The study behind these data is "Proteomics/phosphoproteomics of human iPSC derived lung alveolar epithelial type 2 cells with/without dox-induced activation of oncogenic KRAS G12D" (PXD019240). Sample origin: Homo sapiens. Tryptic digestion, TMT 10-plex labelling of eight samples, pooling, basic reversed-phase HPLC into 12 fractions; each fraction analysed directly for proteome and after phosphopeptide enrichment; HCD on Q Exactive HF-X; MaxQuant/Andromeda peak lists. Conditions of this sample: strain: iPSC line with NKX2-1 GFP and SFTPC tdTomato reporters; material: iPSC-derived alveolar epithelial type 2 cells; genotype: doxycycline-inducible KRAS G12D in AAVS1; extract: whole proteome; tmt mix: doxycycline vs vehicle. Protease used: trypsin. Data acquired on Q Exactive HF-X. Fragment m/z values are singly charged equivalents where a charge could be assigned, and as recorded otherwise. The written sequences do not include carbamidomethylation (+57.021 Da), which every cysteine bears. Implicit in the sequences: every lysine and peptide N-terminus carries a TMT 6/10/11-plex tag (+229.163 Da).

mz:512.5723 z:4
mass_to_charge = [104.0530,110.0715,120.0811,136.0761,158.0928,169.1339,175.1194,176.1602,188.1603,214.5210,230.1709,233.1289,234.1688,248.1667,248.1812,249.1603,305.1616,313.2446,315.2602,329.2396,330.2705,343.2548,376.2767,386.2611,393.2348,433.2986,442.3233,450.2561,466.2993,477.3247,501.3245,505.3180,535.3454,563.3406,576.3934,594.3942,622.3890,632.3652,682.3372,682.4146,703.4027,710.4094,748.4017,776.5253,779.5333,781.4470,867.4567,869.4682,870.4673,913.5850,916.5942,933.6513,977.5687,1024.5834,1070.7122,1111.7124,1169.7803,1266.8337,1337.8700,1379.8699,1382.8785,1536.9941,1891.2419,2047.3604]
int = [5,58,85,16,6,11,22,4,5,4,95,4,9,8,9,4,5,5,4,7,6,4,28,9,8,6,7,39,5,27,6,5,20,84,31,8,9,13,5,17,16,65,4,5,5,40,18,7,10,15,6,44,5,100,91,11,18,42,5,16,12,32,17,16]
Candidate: YGLFAPVHKVTK, very high, 99%
Modifications: only the fixed ones
Molecular formula: C90[13C]12H162N19[15N]3O21
Calculated mass: 2046.2599 Da
Intensity explained: 63%
Bonds covered: 11 of 11
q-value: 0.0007
Protein match: CAP-Gly domain-containing linker protein 1 (CLIP1, P30622)
Observed mass: 2046.260 Da
Order not fixed by the main ion series: none
Assigned peaks: 110.0715 (immonium H), 120.0811 (immonium F), 136.0761 (immonium Y), 230.1709 (whole tag), 376.2767 (y1), 393.2348 (b1), 450.2561 (b2), 477.3247 (y2), 535.3454 (a3), 563.3406 (b3), 576.3934 (y3), 594.3942 (int(VHK)), 682.4146 (a4), 710.4094 (b4), 781.4470 (b5), 933.6513 (y4), 977.5687 (b7), 1070.7122 (y5), 1169.7803 (y6), 1266.8337 (y7), 1337.8700 (y8)